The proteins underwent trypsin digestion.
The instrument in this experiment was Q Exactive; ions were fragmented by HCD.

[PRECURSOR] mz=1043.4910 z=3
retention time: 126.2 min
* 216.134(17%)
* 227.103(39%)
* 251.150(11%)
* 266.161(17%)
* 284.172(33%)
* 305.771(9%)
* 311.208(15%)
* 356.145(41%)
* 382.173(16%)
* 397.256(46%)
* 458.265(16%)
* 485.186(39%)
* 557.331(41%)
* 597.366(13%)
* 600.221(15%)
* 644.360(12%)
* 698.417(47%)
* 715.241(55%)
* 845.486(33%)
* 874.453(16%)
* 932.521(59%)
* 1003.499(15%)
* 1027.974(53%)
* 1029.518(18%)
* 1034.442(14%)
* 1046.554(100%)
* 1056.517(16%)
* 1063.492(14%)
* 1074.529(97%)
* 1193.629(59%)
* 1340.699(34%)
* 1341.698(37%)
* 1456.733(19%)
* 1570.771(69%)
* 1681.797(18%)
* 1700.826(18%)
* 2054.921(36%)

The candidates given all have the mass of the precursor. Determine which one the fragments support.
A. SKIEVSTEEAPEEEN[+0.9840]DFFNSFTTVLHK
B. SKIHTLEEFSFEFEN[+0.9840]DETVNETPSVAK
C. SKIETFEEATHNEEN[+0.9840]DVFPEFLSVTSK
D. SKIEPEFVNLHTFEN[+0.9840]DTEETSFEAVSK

A fits best. The b and y ions that match come to 20 for A, 1 for B, 2 for C and 2 for D.

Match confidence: strong, 90%
Peak assignments: 1046.55: y9; 1074.53: b10; 1570.77: y13; 1193.63: y10; 932.52: y8; 715.24: internal-PEEEN[+0.9840]D; 1027.97: y17++; 698.42: y6; 397.26: y3; 557.33: b5; 356.15: internal-PEE; 227.10: internal-PE; 485.19: internal-PEEE; 1341.70: y11 isotope; 2054.92: y17; 1340.70: y11; 845.49: y7; 284.17: y2; 1681.80: y14-H2O; 216.13: b2; 266.16: y2-H2O; 458.27: b4; 874.45: b8; 1056.52: b10-H2O; 311.21: b3-H2O; 1003.50: b9; 1063.49: y18++; 597.37: y5; 644.36: b6; 251.15: internal-LH